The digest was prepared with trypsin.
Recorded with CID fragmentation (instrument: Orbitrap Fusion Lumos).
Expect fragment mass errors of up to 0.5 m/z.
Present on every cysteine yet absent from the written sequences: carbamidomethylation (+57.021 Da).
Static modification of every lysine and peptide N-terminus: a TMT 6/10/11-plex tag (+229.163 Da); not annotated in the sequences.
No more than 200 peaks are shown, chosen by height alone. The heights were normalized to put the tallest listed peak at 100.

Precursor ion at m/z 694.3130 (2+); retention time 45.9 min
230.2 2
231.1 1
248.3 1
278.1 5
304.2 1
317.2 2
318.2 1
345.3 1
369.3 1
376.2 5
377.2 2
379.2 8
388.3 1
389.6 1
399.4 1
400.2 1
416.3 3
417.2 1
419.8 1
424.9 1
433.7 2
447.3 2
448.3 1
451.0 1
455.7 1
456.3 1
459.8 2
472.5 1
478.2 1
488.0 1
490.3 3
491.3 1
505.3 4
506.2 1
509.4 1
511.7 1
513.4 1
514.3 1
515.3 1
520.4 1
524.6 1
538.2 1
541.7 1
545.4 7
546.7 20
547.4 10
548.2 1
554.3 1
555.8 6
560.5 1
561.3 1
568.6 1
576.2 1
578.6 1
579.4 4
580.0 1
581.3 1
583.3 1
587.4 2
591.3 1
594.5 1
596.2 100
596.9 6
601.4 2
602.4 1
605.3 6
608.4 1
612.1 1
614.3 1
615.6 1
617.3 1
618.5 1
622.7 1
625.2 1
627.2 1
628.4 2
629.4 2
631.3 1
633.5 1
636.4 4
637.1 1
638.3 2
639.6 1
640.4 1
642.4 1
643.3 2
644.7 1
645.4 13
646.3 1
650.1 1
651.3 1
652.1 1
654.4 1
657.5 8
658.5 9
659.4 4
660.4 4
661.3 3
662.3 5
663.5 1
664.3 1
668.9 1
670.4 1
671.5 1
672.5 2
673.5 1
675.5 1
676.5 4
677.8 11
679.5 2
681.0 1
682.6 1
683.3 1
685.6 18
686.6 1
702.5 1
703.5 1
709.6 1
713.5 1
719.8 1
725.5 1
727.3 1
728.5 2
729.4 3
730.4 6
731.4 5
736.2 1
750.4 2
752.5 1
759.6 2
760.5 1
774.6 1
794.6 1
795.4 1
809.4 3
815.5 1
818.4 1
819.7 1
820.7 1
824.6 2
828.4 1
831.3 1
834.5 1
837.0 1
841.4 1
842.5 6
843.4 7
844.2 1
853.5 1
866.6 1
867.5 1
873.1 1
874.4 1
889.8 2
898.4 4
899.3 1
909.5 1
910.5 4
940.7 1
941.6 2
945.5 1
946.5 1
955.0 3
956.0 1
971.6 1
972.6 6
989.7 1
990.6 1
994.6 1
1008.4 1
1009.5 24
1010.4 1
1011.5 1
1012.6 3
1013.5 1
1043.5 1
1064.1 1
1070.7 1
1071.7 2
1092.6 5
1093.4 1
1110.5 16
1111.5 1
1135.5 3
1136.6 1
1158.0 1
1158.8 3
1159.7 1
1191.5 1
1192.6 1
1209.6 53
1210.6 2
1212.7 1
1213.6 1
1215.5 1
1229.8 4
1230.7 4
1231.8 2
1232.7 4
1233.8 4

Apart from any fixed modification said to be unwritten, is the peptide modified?
None to report.

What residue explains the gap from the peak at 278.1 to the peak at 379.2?
Here the gap is 101.1, a match for threonine (T) with its residue mass of 101.0.

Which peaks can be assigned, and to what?
278.1 = y2 +VC, 379.2 = y3 +T, 809.4 = y7, 972.6 = y8 +Y, 416.3 = b2 +DA, 579.4 = b3 +Y, 636.4 = b4 +G, 910.5 = b6 +NC, 1009.5 = b7 +V, 1110.5 = b8 +T, 1209.6 = b9 +V, 1092.6 = b8-H2O, 317.2 = a1, 685.6 = p-H2O^2+, 417.2 = b2 isotope, 1010.4 = b7 isotope, 1093.4 = b8-H2O isotope, 1111.5 = b8 isotope, 1210.6 = b9 isotope

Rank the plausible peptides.
1. DAYGNCVTVC (99%)

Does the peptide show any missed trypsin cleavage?
No.

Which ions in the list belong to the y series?
y2, y3, y7 and y8.

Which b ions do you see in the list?
b2, b3, b4, b6, b7, b8 and b9.

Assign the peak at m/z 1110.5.
Peak m/z 1110.5 -> b8: the first 8 residues (DAYGNCVT), charge 1+.